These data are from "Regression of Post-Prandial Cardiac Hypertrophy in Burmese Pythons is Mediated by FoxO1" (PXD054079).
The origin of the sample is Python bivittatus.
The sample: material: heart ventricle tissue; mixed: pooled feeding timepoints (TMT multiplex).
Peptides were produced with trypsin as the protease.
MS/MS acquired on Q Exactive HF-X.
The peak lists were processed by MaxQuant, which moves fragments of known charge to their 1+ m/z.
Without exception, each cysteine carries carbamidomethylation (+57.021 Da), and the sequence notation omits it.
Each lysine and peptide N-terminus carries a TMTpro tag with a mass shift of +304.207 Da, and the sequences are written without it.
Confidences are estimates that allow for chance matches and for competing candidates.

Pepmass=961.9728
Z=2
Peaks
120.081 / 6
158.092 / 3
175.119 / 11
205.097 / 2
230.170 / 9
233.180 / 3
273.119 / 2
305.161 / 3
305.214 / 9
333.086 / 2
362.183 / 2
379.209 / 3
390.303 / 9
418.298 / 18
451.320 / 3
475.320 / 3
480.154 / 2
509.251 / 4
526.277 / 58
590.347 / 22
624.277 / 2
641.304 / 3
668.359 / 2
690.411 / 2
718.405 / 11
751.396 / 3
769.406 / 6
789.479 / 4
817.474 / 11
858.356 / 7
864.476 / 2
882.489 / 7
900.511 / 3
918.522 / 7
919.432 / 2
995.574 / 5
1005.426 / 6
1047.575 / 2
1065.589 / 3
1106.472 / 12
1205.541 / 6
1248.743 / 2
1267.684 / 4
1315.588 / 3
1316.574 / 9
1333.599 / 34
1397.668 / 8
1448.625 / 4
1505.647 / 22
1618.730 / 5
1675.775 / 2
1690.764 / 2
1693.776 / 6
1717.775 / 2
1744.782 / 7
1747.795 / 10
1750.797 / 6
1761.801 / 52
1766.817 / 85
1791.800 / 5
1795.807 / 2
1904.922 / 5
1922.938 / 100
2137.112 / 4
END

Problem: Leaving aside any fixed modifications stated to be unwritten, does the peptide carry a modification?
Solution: No.

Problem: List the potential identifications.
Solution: {"LGDQVTFGCDFGFR": "99%"}

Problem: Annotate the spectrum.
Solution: 175.119 y1, 379.209 y3, 526.277 y4, 641.304 y5, 858.356 y7, 1005.426 y8, 1106.472 y9, 1205.541 y10, 1333.599 y11, 1448.625 y12, 1505.647 y13, 418.298 b1, 475.320 b2, 590.347 b3, 718.405 b4, 817.474 b5, 918.522 b6, 1065.589 b7, 1397.668 b10, 158.092 y1-NH3, 305.161 y2-NH3, 362.183 y3-NH3, 509.251 y4-NH3, 624.277 y5-NH3, 1315.588 y11-H2O, 1316.574 y11-NH3, 900.511 b6-H2O, 1047.575 b7-H2O, 390.303 a1, 690.411 a4, 789.479 a5, 1922.938 p, 205.097 int. FG, 333.086 int. GCD, 480.154 int. FGCD, 120.081 imm F, 305.214 whole tag

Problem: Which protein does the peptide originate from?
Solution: Membrane cofactor protein-like isoform X1 (LOC103058528, A0A9F3QRV0), residues 112 to 125.

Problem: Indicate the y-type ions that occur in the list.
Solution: y1, y3, y4, y5, y7, y8, y9, y10, y11, y12 and y13.

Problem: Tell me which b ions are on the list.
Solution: b1, b2, b3, b4, b5, b6, b7 and b10.